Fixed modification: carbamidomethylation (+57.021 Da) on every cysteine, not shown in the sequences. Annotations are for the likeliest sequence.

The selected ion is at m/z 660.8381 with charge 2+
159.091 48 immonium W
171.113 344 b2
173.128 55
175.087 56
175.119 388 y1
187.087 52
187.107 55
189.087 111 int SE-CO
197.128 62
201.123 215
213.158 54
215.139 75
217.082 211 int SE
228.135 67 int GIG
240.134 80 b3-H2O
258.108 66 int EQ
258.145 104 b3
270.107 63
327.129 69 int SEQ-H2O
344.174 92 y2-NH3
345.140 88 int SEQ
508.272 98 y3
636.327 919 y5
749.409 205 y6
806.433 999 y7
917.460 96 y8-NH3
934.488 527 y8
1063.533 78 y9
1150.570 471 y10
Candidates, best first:
#1 VASEQGIGAFWR	99%
Error: -0.4 ppm
Intensity explained: 88%
Backbone bonds with an ion: 8 of 11
Protein: ADP/ATP translocase (ANT1, B8BR30)
Stretches of unproven order: V1-A2, G8-A9, F10-W11

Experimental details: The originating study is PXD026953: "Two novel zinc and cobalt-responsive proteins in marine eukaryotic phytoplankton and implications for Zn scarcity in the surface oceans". Conditions of this sample: organism: Thalassiosira pseudonana; strain: CCMP1335; material: whole cells; treatment: cobalt added (no zinc); time: log phase; medium: EDTA-buffered trace metal seawater medium. Enzyme: trypsin. MS used: Q Exactive.